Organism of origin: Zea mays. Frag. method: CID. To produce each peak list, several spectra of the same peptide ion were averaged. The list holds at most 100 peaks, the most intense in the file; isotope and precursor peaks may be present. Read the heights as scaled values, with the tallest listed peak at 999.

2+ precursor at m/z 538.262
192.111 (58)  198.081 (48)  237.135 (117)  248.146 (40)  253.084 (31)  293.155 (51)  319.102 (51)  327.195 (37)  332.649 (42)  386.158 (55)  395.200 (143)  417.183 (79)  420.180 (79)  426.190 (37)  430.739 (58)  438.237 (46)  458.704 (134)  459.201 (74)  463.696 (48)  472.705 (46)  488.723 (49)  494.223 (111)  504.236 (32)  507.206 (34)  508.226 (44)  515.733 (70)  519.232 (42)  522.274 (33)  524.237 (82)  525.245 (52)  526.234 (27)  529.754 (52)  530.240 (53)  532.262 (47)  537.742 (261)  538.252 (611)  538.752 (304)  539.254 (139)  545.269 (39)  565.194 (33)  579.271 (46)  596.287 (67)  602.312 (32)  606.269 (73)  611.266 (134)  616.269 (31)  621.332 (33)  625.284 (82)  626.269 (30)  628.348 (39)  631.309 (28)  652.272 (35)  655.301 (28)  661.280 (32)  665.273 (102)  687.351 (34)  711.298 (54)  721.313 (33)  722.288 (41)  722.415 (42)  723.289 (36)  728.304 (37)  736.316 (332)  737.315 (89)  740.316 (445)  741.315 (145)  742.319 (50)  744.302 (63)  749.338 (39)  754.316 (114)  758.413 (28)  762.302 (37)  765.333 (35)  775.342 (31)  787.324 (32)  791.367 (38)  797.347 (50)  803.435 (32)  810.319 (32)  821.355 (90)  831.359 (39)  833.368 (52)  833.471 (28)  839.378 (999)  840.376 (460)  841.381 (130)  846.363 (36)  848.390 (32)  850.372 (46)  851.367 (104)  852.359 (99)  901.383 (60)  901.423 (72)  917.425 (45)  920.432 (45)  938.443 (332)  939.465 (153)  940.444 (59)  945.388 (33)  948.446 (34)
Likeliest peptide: HVVESSFDR (prob. 0.99)
PTMs: none
Elemental formula: C46H70N14O16
Explained intensity: 49%
Cleavages seen: 6 of 8
Residues whose order the peaks leave open: S6-D8
Peak identities:
- 524.237: y4
- 611.266: y5
- 740.316: y6
- 839.378: y7
- 938.443: y8
- 237.135: b2
- 901.423: b8
- 420.180: y3-NH3
- 507.206: y4-NH3
- 722.288: y6-H2O
- 821.355: y7-H2O
- 920.432: y8-H2O
- 529.754: parent-NH3^2
- 538.252: parent^2
- 525.245: y4 M+1
- 538.752: parent^2 M+1
- 539.254: parent^2 M+2
- 723.289: y6-H2O M+1
- 741.315: y6 M+1
- 742.319: y6 M+2
- 840.376: y7 M+1
- 841.381: y7 M+2